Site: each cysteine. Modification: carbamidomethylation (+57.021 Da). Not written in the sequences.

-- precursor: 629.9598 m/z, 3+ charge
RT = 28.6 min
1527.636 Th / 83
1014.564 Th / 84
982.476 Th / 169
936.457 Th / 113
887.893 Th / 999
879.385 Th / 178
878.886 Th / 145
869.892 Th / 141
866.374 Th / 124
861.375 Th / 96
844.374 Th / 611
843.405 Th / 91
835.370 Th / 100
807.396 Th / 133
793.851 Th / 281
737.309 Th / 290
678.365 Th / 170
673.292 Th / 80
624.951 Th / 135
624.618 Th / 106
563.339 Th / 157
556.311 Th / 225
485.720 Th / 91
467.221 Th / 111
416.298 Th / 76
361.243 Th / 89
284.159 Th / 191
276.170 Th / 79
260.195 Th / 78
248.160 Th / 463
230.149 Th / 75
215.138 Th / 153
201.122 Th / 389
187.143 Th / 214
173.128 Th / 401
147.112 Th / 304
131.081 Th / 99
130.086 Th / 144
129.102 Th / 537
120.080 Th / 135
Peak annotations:
- y1, 147.112
- y2, 248.160
- y3, 361.243
- y5, 563.339
- y6, 678.365
- y7, 807.396
- y8, 936.457
- y12++, 737.309
- y13++, 793.851
- y14++, 844.374
- y15++, 887.893
- b2, 201.122
- b13, 1527.636
- y1-H2O, 129.102
- y1-NH3, 130.086
- y2-H2O, 230.149
- y14-H2O++, 835.370
- y15-H2O++, 878.886
- y15-NH3++, 879.385
- b3-H2O, 284.159
- a2, 173.128
- int. TL-CO, 187.143
- int. TL, 215.138
Candidate peptides:
1) ISTLEEEQEEDTTITK, carrying a sodium ion in place of a proton (+21.982 Da) at an undetermined site [probable, 90%]
Source protein: Guanyl-specific ribonuclease pgl-3 (pgl-3, G5EBV6)
Protein positions: 556-571
Species: Caenorhabditis elegans

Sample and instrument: The sample was obtained from Caenorhabditis elegans. Recorded for this sample: material: embryos; treatment: heat stress (26 °C); extract: GFP-Trap immunoprecipitation. The sample was digested using trypsin. Tandem mass spectra were obtained on Orbitrap Exploris 480 by means of HCD fragmentation.